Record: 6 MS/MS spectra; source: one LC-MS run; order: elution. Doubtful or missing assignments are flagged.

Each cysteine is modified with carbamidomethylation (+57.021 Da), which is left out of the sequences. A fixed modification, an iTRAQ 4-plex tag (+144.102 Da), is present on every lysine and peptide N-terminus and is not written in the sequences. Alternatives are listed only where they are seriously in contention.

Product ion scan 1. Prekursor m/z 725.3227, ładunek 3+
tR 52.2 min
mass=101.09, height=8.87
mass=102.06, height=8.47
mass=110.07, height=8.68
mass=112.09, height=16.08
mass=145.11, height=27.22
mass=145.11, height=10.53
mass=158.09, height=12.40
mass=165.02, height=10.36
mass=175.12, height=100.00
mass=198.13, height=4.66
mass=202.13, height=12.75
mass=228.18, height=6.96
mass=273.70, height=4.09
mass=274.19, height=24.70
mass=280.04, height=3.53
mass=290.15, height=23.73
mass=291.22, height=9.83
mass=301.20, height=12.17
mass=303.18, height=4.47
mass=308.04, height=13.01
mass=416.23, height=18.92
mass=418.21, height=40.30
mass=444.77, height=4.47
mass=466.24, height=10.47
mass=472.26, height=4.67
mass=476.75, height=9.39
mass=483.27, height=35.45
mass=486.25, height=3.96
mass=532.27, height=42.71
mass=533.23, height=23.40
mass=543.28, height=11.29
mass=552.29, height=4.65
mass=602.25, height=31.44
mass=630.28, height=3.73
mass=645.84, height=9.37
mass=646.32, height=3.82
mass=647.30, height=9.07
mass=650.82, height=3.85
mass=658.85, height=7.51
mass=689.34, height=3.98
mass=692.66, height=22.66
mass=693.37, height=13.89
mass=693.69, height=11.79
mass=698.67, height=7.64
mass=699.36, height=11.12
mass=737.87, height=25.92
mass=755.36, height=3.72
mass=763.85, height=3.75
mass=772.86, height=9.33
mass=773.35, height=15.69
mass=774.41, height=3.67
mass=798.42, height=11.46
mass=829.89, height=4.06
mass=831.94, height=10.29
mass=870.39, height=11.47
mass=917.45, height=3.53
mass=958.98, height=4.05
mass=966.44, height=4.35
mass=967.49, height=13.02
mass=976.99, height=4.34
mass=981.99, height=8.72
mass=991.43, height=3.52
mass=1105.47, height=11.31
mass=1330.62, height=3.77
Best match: GTDDSPKNS(ph)QEDLQ(deam)DR (prob. 90%)
Mods: phosphorylation on S9 and deamidation on Q14 | Formula: C78[13C]6H137N24[15N]2O39P | Bond coverage: 9 of 15 | Observed mass: 2172.946 Da | Stretches of unproven order: S5-N8, S9-E11, L13-Q14
Assignments: y1+ 175.12, y4+ 532.27, b3+ 418.21, b5-H2O+ 602.25, whole tag 145.11, y2+ 290.15, b4+ 533.23, precursor-H3PO4+++ 692.66, immonium R-NH3 112.09, b1+ 202.13, y1-NH3+ 158.09, b8-H2O++ 543.28, b12-H3PO4++ 772.86, y5+ 647.30, immonium E 102.06, b8++ 552.29, b2+ 303.18, y13-H3PO4++ 829.89, b7-H2O++ 486.25, b10-H3PO4++ 650.82, y5-NH3+ 630.28

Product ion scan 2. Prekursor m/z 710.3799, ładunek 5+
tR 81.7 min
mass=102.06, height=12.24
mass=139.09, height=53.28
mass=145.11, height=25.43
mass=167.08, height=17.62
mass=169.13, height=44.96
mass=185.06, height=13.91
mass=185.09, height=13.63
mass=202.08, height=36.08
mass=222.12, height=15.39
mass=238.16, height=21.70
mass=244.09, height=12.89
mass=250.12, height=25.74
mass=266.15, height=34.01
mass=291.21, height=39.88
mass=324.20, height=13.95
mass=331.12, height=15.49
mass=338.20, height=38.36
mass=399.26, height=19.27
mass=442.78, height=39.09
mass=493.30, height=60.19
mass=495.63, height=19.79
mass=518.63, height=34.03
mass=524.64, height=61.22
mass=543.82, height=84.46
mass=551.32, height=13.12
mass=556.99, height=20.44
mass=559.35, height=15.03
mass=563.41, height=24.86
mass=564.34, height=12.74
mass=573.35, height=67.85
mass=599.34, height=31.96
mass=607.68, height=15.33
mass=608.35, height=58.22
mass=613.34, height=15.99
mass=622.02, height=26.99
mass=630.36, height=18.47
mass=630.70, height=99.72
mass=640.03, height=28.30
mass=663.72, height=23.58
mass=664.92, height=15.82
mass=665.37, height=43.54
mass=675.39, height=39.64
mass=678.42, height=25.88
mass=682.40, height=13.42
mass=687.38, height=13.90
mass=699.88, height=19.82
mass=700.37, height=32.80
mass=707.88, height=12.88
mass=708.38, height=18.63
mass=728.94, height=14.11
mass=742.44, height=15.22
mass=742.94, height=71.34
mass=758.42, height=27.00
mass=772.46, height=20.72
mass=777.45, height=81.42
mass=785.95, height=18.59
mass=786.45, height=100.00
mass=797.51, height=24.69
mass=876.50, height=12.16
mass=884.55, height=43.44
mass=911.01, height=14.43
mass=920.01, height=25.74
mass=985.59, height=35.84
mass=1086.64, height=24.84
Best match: no peptide assigned
Observed mass: 3546.863 Da

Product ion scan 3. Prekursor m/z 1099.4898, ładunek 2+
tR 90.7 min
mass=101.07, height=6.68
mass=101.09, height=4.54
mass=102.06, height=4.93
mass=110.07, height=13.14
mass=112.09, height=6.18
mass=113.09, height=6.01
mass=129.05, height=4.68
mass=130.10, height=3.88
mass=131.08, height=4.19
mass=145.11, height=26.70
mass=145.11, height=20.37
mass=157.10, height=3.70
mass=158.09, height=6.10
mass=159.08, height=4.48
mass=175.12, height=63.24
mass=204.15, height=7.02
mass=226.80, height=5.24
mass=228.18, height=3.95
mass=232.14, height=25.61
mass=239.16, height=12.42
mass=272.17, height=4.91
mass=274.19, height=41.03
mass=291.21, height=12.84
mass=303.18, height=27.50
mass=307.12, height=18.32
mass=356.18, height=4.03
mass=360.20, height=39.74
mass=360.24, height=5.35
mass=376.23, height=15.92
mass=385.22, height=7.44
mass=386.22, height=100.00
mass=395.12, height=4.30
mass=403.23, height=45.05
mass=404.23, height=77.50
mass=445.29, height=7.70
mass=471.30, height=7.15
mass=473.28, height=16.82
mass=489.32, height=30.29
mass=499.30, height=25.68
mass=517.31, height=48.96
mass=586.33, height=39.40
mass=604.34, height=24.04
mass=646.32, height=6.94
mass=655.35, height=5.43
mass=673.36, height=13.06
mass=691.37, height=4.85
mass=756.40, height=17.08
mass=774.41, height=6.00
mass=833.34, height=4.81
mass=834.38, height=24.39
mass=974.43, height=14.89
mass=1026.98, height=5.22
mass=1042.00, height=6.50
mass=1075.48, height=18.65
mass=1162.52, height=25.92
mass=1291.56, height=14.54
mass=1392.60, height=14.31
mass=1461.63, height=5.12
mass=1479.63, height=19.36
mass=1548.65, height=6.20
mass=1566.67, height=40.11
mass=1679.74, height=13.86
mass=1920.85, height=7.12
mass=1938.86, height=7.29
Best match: SATLSST(ph)ESTASGM(ox)QDEVR isolated at M+1 (prob. 45%); else SATLSSTES(ph)TASGM(ox)QDEVR isolated at M+1 (prob. 35%); else SATLSSTEST(ph)ASGM(ox)QDEVR isolated at M+1 (prob. 10%)
Localization is not certain.
Species: Mus musculus | Observed mass: 2196.965 Da (M+1 peak)
Assignments (top candidate): b3-H2O+ 386.22, b3+ 404.23, y1+ 175.12, b4+ 517.31, y3+ 403.23, y2+ 274.19, b5-H2O+ 586.33, a4+ 489.32, b2+ 303.18, whole tag 145.11, b4-H2O+ 499.30, b1+ 232.14, b5+ 604.34, a3+ 376.23, b6-H2O+ 673.36, y3-H2O+ 385.22, a1+ 204.15, y5+ 646.32, immonium Q 101.07, immonium R-NH3 112.09, y1-NH3+ 158.09, b7-H3PO4+ 774.41, immonium E 102.06, b6+ 691.37, y7-NH3+ 833.34, AS internal 159.08, AS-CO internal 131.08

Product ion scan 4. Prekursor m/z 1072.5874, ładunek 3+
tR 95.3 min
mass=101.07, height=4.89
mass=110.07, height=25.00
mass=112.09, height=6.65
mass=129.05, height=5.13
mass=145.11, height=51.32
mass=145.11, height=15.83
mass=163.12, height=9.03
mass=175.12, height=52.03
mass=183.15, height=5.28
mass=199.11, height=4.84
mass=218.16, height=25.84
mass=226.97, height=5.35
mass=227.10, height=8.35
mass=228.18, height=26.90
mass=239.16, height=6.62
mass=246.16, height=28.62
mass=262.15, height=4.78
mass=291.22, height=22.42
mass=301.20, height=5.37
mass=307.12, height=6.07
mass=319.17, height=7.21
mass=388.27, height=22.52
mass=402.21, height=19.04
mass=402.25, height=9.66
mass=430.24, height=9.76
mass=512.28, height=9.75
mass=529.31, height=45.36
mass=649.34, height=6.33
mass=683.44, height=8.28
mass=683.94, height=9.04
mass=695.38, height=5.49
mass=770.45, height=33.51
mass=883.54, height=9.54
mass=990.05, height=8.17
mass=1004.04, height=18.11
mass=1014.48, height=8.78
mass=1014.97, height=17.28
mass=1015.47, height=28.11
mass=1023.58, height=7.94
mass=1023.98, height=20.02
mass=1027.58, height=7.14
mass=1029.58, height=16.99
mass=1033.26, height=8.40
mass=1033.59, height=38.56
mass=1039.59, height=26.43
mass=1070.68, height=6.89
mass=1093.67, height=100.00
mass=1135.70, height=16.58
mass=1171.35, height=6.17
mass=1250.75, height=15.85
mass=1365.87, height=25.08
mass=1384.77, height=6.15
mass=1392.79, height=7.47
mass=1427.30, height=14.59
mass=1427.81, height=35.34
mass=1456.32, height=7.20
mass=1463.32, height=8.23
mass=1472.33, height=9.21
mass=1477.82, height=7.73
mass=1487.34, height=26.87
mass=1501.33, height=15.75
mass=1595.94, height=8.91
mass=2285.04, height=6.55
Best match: TSS(ph)SETEEKKTEKPLILQPLGSR isolated at M+1 (prob. 45%); else TSSS(ph)ETEEKKTEKPLILQPLGSR isolated at M+1 (prob. 25%); else TSSSET(ph)EEKKTEKPLILQPLGSR isolated at M+1 (prob. 15%); else TS(ph)SSETEEKKTEKPLILQPLGSR isolated at M+1 (prob. 15%)
Localization is not certain.
Species: Mus musculus | Observed mass: 3214.740 Da (M+1 peak)
Assignments (top candidate): y10+ 1093.67, y1+ 175.12, whole tag 145.11, y5+ 529.31, y7+ 770.45, b1+ 246.16, precursor-H3PO4+++ 1039.59, a1+ 218.16, y11+ 1365.87, b3-H3PO4+ 402.21, y5-NH3+ 512.28, EK internal 402.25, y8+ 883.54, y11++ M+1 683.94, y11++ 683.44, y21-H3PO4++ 1392.79, y3+ 319.17, y15++ 1070.68, immonium R-NH3 112.09, immonium Q 101.07, y2+ 262.15

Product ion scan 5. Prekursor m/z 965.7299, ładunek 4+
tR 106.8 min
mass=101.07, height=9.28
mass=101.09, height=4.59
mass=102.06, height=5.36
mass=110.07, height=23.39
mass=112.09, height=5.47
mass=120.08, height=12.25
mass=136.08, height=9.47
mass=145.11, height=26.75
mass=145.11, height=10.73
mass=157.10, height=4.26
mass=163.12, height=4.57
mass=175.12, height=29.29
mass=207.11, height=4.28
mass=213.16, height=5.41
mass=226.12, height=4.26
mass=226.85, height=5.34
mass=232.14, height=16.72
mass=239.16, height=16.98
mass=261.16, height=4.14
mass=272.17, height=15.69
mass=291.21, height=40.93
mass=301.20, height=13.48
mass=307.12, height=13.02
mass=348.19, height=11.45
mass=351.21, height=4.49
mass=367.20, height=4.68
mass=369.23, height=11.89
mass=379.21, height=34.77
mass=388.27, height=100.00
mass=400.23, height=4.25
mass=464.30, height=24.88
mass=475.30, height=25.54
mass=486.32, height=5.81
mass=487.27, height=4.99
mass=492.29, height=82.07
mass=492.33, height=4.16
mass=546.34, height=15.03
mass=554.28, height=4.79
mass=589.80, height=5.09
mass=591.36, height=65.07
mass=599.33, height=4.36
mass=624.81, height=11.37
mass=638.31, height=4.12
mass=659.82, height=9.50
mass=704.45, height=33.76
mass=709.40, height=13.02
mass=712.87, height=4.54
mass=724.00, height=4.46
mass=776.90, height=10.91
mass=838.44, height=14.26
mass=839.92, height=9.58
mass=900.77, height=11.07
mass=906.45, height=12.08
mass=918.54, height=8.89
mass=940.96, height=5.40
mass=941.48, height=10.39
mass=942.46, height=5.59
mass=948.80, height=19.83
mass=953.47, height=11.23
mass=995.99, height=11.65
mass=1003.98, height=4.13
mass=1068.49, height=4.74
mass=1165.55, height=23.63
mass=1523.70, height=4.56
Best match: SFLVIVDGS(ph)PKNDEGHKTEQPDDEYASPK isolated at M+1 (prob. 90%); else SFLVIVDGS(ph)PKN(deam)DEGHKTEQPDDEYASPK (prob. 10%)
A deamidated peptide is hard to tell from a heavier isotope of the unmodified one.
Mods: phosphorylation on S9 | Formula: C155[13C]12H261N40[15N]4O58P | Bond coverage: 17 of 28 | Species: Mus musculus | Observed mass: 3858.890 Da (M+1 peak) | Stretches of unproven order: V6-D7, G8-S9, P10-K17, T18-Q20
Assignments (top candidate): y2+ 388.27, b3+ 492.29, b4+ 591.36, y1+ 291.21, b2+ 379.21, b5+ 704.45, whole tag 145.11, y3+ 475.30, a3+ 464.30, y9+ 1165.55, immonium H 110.07, b1+ 232.14, y4+ 546.34, y6+ 838.44, y5+ 709.40, immonium F 120.08, y20+++ 906.45, y7+ 953.47, immonium Y 136.08, immonium Q 101.07, b7+ 918.54, LV internal 213.16, immonium E 102.06, y8+ 1068.49, y12+ 1523.70, a2+ 351.21, PKND internal 599.33, QP internal 226.12, FL internal 261.16, y10-H2O++ 638.31

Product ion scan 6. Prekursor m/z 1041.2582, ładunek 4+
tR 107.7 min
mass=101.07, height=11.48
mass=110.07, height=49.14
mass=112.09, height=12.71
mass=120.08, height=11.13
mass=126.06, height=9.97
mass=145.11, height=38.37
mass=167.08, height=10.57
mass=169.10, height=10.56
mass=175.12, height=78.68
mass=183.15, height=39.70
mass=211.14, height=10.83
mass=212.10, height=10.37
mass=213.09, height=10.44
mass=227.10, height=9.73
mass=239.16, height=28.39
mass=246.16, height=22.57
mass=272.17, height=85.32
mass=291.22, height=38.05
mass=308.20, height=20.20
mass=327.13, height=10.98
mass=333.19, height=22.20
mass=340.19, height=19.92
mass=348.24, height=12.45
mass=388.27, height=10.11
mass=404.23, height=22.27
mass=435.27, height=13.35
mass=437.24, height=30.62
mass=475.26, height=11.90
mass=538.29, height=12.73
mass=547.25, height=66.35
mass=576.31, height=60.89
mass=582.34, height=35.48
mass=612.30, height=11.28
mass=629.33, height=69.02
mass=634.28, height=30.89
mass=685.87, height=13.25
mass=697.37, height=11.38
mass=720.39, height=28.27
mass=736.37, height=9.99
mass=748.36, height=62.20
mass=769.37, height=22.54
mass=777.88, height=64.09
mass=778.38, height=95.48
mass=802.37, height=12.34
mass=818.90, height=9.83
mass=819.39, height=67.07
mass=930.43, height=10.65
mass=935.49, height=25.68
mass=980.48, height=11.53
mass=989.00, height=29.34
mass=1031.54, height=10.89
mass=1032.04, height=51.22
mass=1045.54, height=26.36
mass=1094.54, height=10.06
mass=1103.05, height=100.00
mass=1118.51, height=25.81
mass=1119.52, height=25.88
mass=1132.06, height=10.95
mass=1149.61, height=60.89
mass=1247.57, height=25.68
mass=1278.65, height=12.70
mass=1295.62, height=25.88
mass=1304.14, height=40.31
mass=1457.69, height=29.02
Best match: FREIQQELSSGRSEGQLN(deam)GETNPPIEGNQAGDTAASAR isolated at M+2 (prob. 90%)
Mods: deamidation on N18 | Formula: C168[13C]3H275N54[15N]O66 | Bond coverage: 16 of 37 | Species: Mus musculus | Observed mass: 4161.004 Da (M+2 peak) | Stretches of unproven order: F1-E7, L8-Q16, G19-N22, P24-I25, G27-Q29, G31-D32
Assignments: b18++ 1103.05, y16++ M+1 778.38, y1+ 175.12, b9-H2O++ 629.33, y9+ 819.39, y16++ 777.88, y8+ 748.36, y6+ 576.31, PI-CO internal 183.15, whole tag 145.11, PPIE internal 437.24, b16++ 989.00, y15+ 1457.69, b17++ 1045.54, y12+ M+1 1119.52, y12+ 1118.51, y13+ 1247.57, y2+ 246.16, y16-NH3++ 769.37, y4+ 404.23, y3+ 333.19, PPI internal 308.20, PIE internal 340.19, b7++ 538.29, immonium R-NH3 112.09, y9-NH3+ 802.37, y5+ 475.26, b16-NH3++ 980.48, immonium Q 101.07, b17+++ 697.37, immonium F 120.08, PI internal 211.14, y10-NH3+ 930.43, NP internal 212.10, b18-NH3++ 1094.54

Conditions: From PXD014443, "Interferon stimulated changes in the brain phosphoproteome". The sample under study is from Mus musculus. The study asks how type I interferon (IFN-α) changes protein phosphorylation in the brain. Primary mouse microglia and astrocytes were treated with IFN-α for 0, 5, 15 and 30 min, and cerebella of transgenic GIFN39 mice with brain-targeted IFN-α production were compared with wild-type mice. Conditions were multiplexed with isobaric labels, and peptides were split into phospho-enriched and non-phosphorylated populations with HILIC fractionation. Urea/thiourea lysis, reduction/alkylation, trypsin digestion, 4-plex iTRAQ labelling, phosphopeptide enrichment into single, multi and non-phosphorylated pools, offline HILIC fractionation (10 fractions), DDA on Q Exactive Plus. Experimental condition: material: primary astrocytes; extract: singly phosphorylated peptides; fraction: 2. Digestion: trypsin.